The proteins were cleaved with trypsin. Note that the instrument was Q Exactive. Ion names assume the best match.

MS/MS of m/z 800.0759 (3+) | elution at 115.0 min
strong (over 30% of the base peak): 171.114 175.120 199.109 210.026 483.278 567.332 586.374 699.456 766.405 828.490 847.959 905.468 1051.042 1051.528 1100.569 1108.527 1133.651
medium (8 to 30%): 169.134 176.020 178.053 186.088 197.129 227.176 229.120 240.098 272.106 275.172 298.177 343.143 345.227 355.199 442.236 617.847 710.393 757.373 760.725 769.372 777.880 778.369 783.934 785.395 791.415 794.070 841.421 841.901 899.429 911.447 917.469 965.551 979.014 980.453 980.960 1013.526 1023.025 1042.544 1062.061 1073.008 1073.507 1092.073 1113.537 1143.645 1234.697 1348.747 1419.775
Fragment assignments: {"y1 +R": 175.120, "y3 +AV": 345.227, "y6 +GAI": 586.374, "y7 +L": 699.456, "y8 +E": 828.490, "y9 +H": 965.551, "y9^2": 483.278, "y11 +PA": 1133.651, "y11^2": 567.332, "y12 +T": 1234.697, "y12^2": 617.847, "y13 +N": 1348.747, "y14 +A": 1419.775, "y14^2": 710.393, "y15^2 +F": 783.934, "y17^2 +GA": 847.959, "y18^2 +N[+0.9840]": 905.468, "y19^2 +F": 979.014, "y21^2 +GS": 1051.042, "y22^2 +V": 1100.569, "b2 +TP": 199.109, "b3 +V": 298.177, "b4 +G": 355.199, "b5 +S": 442.236, "y20-H2O^2": 1013.526, "y22-NH3^2": 1092.073, "a2": 171.114, "prec-H2O^3": 794.070, "internal PV-CO": 169.134, "internal AN": 186.088, "internal PV": 197.129}
Rank 1: TPVGSFN[+0.9840]GAFANTPAHELGAIAVR
Confidence: secure
Monoisotopic mass: 2397.2077 Da | Error: -0.8 ppm | Share of listed intensity explained: 60% | Bond coverage: 17 of 23 | Observed mass: 2397.206 Da